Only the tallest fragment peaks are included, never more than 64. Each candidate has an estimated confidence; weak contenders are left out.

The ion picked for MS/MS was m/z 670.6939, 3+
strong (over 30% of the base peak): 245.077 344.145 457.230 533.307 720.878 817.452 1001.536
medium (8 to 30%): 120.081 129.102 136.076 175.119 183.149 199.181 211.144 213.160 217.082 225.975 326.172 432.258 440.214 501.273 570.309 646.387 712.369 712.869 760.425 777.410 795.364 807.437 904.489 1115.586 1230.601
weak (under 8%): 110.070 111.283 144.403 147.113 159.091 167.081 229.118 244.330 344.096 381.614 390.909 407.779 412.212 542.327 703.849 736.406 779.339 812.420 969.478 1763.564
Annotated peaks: 175.12 is y1, 432.26 is y4, 533.31 is y5, 646.39 is y6, 760.43 is y7, 817.45 is y8, 904.49 is y9, 1001.54 is y10, 501.27 is y10^2+, 1115.59 is y11, 1230.60 is y12, 720.88 is y14^2+, 777.41 is y15^2+, 245.08 is b2, 344.15 is b3, 457.23 is b4, 570.31 is b5, 712.37 is y14-17^2+, 217.08 is a2, 183.15 is internal LP-28, 211.14 is internal LP, 213.16 is internal VL, 229.12 is internal EV, 326.17 is internal PLD, 440.21 is internal PLDN, 712.87 is y14-17^2+ 13C
Ranked matches:
1. DEVLLPLDNPSGNITGTVR [0.90]
Elemental formula: C86H144N24O31
Calculated monoisotopic mass: 2009.0429 Da
Bond coverage: 14 of 18
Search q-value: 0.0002
Residues whose order the peaks leave open: D1-E2, P6-L7, G16-V18

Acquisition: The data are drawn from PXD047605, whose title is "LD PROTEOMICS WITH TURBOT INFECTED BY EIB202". Species sampled: Scophthalmus maximus. Digested with trypsin. Peptides were fragmented with HCD and the spectra were recorded on Q Exactive HF.